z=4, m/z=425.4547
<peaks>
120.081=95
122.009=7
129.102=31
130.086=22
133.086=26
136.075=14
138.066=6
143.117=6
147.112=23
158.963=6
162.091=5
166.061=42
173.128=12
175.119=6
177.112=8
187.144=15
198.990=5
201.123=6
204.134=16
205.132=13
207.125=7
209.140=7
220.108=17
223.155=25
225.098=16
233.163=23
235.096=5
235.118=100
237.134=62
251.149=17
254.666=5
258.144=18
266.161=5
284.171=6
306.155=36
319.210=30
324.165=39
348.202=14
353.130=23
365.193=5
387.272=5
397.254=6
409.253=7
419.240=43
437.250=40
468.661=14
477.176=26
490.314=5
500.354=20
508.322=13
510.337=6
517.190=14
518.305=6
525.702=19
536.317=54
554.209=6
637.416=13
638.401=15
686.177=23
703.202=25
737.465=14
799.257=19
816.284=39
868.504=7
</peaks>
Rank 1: VHSLVLPHIC(+45.99)SNC(+45.99)GK (prob. 99%)
Molecular formula: C71H119N21O19S4; Backbone bonds with an ion: 12 of 14; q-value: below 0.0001; From protein: Transcriptional regulator MET31 (MET31, Q03081); Protein positions: 116-130; Organism: Saccharomyces cerevisiae; Measured neutral mass: 1697.790 Da; Stretches of unproven order: V1-H2, S11-N12
Annotated peaks: y1 (147.112), y2 (204.134), y3 (353.130), y5 (554.209), y6 (703.202), y7 (816.284), y8²⁺ (477.176), y9²⁺ (525.702), b2 (237.134), b3 (324.165), b4 (437.250), b5 (536.317), y1-H2O (129.102), y1-NH3 (130.086), y6-NH3 (686.177), y7-NH3 (799.257), y8-NH3²⁺ (468.661), y9-NH3²⁺ (517.190), b3-H2O (306.155), b4-H2O (419.240), b5-H2O (518.305), a2 (209.140), a4 (409.253), a5 (508.322), internal SL-CO (173.128), internal SL (201.123), internal PH-CO (207.125), internal HI-CO (223.155), internal HS (225.098), internal PH (235.118), internal HI (251.149), internal LPH (348.202)

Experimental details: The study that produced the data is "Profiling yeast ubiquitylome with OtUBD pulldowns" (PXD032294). The sample material stems from Saccharomyces cerevisiae. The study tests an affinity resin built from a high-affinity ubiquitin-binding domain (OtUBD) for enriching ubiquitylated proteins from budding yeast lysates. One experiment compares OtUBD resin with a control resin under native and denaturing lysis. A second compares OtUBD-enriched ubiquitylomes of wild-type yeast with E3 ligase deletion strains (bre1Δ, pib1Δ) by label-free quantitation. Conditions of this sample: material: whole cell lysate, affinity pulldown eluate; medium: YPD; time: mid-exponential phase. The peptides result from digestion with trypsin. The measurements were made on Q Exactive.